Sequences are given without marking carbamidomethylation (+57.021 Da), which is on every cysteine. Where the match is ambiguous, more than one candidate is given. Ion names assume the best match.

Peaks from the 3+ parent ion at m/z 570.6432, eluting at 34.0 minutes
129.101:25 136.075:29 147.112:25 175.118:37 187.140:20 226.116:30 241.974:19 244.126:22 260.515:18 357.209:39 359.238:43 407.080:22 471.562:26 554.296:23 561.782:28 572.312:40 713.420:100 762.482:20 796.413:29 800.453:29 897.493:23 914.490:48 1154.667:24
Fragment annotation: 147.112 (y1 +K), 187.140 (y3^2 +LL), 713.420 (y6 +PNE), 357.209 (y6^2), 800.453 (y7 +S), 914.490 (y8 +N), 244.126 (b2 +KD), 796.413 (b7), 129.101 (y1-18), 561.782 (y10-17^2), 226.116 (b2-18)
Interpretation: KDVDLPQNSPNELLK
Reliability: high
PTMs: none | Chemical formula: C74H124N20O26 | Calculated mass: 1708.8996 Da | Precursor error: +4.8 ppm | Intensity explained: 55% | From protein: Probable geranylgeranyl transferase type-2 subunit beta (ggtb-1, P41992) | Location: 12-26 | Taxon: Caenorhabditis elegans | Precursor neutral mass: 1708.908 Da | Order not fixed by the main ion series: K1-D2, V3-Q7, P10-E12

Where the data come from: The sample comes from Caenorhabditis elegans. The proteins were cleaved with trypsin. Instrument: Orbitrap Exploris 480, HCD.